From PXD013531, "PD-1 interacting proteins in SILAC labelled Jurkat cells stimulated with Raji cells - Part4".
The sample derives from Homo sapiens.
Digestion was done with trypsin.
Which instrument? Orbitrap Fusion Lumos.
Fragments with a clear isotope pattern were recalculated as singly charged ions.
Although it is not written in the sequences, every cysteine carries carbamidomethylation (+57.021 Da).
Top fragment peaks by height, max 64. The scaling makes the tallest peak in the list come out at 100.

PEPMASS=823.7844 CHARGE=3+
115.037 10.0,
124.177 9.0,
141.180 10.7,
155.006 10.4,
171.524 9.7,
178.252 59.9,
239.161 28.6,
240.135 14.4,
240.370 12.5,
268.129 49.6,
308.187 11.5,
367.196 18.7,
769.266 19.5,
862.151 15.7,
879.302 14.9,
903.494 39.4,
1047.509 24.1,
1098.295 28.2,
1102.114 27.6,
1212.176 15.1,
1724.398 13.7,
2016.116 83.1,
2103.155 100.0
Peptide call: unassigned
Observed mass: 2468.331 Da